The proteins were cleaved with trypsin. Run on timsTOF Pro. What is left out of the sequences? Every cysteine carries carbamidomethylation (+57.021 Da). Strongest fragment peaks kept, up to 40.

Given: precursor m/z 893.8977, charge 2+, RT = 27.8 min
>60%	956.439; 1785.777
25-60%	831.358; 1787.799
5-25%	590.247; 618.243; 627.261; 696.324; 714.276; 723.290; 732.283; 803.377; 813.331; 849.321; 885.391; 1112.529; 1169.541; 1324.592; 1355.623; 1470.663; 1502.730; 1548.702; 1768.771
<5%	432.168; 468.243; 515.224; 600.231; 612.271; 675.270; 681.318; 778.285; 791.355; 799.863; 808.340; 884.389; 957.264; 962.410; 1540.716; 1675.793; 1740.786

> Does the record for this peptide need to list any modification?
No reportable modification.

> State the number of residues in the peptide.
Residue count: 16.

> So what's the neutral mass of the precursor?
By the relation M = (m/z − 1.00728) × 2, M is 1785.781 Da.

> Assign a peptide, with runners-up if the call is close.
TSQDWGGVPYYEASAR [secure, 99%]

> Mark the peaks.
696.324: y6
956.439: y8
1112.529: y10
1169.541: y11
1355.623: y12
1470.663: y13
799.863: y14++
432.168: b4
618.243: b5
675.270: b6
732.283: b7
831.358: b8
791.355: y14-NH3++
600.231: b5-H2O
714.276: b7-H2O
813.331: b8-H2O
590.247: a5
885.391: precursor-NH3++

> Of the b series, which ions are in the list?
b4, b5, b6, b7 and b8.